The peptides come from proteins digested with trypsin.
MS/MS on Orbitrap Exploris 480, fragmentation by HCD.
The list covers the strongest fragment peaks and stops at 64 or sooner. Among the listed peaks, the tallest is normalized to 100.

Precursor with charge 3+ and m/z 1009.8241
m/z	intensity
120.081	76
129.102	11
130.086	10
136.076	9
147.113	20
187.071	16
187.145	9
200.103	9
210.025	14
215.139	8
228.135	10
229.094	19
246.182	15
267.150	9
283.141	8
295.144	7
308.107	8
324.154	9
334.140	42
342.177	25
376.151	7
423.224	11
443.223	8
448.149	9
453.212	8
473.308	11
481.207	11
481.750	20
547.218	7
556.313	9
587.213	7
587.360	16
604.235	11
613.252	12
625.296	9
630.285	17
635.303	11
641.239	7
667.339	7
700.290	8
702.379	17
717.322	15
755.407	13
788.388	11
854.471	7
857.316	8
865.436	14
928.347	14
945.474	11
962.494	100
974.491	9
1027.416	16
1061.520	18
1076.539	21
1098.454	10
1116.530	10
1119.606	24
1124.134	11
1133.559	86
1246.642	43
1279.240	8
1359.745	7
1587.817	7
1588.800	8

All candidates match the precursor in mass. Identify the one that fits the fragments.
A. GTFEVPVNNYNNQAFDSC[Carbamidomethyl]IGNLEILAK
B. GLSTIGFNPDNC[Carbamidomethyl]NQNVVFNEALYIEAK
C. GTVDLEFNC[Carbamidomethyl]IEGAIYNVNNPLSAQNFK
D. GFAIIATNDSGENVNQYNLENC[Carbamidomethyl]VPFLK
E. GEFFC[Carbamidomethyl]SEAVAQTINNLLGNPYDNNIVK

Choose E, GEFFC[Carbamidomethyl]SEAVAQTINNLLGNPYDNNIVK.

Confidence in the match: 99%
Fragment ions:
m/z 120.081: imm. F
m/z 129.102: y1-H2O
m/z 130.086: y1-NH3
m/z 136.076: imm. Y
m/z 147.113: y1
m/z 187.071: b2
m/z 187.145: internal-TI-CO
m/z 200.103: internal-AQ
m/z 215.139: internal-TI
m/z 228.135: internal-IN
m/z 229.094: internal-NN
m/z 246.182: y2
m/z 267.150: internal-FF-CO
m/z 295.144: internal-FF
m/z 308.107: internal-FC[Carbamidomethyl]
m/z 334.140: b3
m/z 342.177: internal-INN
m/z 376.151: internal-PYD
m/z 443.223: internal-TINN
m/z 448.149: internal-C[Carbamidomethyl]SEA
m/z 453.212: a4
m/z 473.308: y4
m/z 481.207: b4
m/z 481.750: y8^2
m/z 604.235: internal-PYDNN
m/z 641.239: b5
m/z 702.379: y6
m/z 717.322: internal-PYDNNI
m/z 857.316: b7
m/z 865.436: y7
m/z 928.347: b8
m/z 945.474: y8-NH3
m/z 962.494: y8
m/z 1027.416: b9
m/z 1076.539: y9
m/z 1098.454: b10
m/z 1116.530: y10-NH3
m/z 1133.559: y10
m/z 1246.642: y11
m/z 1587.817: y14